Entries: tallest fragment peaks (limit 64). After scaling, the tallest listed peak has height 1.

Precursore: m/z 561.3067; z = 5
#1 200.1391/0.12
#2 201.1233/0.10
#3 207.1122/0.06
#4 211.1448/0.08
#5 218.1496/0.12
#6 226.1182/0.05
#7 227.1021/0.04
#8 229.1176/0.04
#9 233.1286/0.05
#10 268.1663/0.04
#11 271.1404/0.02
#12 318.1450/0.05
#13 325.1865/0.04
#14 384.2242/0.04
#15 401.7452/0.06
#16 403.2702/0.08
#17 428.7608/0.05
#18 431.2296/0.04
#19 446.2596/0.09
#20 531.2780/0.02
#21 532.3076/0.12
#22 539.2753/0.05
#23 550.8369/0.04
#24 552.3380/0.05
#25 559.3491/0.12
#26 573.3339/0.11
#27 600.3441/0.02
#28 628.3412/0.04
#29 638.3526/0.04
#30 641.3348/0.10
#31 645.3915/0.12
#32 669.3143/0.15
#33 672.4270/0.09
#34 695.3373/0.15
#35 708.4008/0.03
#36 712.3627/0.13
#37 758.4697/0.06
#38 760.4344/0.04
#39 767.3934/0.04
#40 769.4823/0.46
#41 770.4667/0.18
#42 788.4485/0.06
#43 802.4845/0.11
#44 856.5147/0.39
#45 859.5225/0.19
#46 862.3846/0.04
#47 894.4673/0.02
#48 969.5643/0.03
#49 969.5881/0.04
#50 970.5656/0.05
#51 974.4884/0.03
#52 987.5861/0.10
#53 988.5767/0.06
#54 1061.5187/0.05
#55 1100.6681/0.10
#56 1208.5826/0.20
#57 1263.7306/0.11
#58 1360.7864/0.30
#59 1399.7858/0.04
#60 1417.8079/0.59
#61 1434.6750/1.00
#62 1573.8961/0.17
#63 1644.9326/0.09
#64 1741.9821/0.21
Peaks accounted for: y4 (403.2702), y5 +E (532.3076), y6 +I (645.3915), y7 +L (758.4697), y8 +T (859.5225), y9 +Q (987.5861), y10 +L (1100.6681), y10++ (550.8369), y11 +Y (1263.7306), y12 +P (1360.7864), y13 +G (1417.8079), y15 +GV (1573.8961), y16 +A (1644.9326), y17 +P (1741.9821), b2 +AK (200.1391), b10 (974.4884), b11 +S (1061.5187), y9-H2O (969.5643), y9-NH3 (970.5656), y13-H2O (1399.7858), int PAG (226.1182), int PGL (268.1663), int GPY (318.1450), int PAGV (325.1865), int GPYL (431.2296)
Call: AKPGLSSFGESPAGVGPYLQTLIEGAKK
ID confidence: near certain
Mods: none
Monoisotopic mass: 2801.4963 Da
Precursor error: +0.3 ppm
Bonds covered: 15 of 27
Protein match: Uncharacterized protein (NEMVEDRAFT_v1g236715, A7RX67)
Position in protein: 70-97
Taxon: Nematostella vectensis

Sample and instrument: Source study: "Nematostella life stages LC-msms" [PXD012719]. Organism of origin: Nematostella vectensis. Protease for the digest: trypsin. The data come from Q Exactive. Processing: isotope clusters collapsed and converted to charge 1; other peaks left as measured.